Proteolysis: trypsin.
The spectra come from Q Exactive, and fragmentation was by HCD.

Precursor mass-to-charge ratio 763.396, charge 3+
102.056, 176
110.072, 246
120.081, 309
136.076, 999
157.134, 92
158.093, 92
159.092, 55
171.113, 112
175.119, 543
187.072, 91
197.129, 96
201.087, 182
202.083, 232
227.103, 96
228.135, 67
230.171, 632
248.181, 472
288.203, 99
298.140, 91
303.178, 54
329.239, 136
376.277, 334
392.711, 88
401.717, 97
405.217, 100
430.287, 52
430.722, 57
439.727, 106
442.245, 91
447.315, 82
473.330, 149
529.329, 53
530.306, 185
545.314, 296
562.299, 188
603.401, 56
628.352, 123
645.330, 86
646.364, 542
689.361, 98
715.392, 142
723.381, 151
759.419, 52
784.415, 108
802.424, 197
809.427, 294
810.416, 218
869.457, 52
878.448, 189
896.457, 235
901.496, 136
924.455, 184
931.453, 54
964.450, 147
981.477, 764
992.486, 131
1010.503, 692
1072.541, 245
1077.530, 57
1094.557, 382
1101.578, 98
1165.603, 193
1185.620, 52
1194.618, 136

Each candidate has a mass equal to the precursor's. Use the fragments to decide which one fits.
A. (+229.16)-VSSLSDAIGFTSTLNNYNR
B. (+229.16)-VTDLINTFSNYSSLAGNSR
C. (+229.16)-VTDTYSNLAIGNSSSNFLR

C, sequence (+229.16)-VTDTYSNLAIGNSSSNFLR. Matched fragment ions of the b and y series: 3 for A, 4 for B and 16 for C.

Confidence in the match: 99%
Peaks accounted for:
120.081 → F immonium
136.076 → Y immonium
158.093 → y1-NH3
171.113 → int IG
175.119 → y1
202.083 → int SN
228.135 → int NL
230.171 → whole tag
288.203 → y2
329.239 → b1
430.287 → b2
545.314 → b3
628.352 → b4-H2O
646.364 → b4
723.381 → y6
809.427 → b5
810.416 → y7
878.448 → b6-H2O
896.457 → b6
924.455 → y8
964.450 → y9-NH3
981.477 → y9
992.486 → b7-H2O
1010.503 → b7
1077.530 → y10-NH3
1094.557 → y10
1165.603 → y11
1194.618 → b9